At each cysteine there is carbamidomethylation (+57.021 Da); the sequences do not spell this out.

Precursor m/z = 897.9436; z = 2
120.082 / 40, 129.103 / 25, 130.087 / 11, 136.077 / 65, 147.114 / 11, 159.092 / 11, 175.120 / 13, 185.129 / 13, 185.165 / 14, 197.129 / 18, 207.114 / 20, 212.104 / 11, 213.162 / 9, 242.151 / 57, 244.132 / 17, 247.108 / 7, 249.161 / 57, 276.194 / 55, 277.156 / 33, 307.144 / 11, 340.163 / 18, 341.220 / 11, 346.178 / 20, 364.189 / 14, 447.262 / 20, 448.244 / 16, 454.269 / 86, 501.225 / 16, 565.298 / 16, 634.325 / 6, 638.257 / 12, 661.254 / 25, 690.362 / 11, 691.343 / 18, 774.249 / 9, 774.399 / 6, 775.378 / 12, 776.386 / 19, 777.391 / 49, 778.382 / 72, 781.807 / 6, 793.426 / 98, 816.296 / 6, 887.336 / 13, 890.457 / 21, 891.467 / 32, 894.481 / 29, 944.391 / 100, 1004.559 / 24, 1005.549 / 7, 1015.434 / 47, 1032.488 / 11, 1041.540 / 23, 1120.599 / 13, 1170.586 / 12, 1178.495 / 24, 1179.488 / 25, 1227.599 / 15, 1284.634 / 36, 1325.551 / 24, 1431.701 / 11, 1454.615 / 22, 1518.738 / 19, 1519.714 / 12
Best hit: IYSFGGEFTPNQPID[-18.0106]K (confidence 0.85); else none of these (confidence 0.15)
Molecular formula: C84H119N19O25 | Calculated monoisotopic mass: 1793.8625 Da | Error: +5.7 ppm | Intensity explained: 42% | Cleavages seen: 11 of 15 | Measured neutral mass: 1793.873 Da
Fragment annotation: {"147.114": "y1", "244.132": "y2", "454.269": "y4", "793.426": "y7", "894.481": "y8", "1041.540": "y9", "1170.586": "y10", "1227.599": "y11", "1284.634": "y12", "1431.701": "y13", "1518.738": "y14", "277.156": "b2", "364.189": "b3", "129.103": "y1-18", "130.087": "y1-17", "565.298": "y5-17", "346.178": "b3-18", "249.161": "a2", "340.163": "internal PNQ", "120.082": "F immonium", "136.077": "Y immonium"}

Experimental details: Species of origin: Arabidopsis thaliana. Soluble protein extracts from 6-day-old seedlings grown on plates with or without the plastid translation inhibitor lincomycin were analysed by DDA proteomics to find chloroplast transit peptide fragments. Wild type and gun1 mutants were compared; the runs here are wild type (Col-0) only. Conditions of this sample: strain: Col-0; genotype: wild type; material: seedlings (cotyledons); treatment: lincomycin; time: 6 days after sowing; extract: soluble protein fraction. Proteolytic enzyme: trypsin. Which instrument? Q Exactive.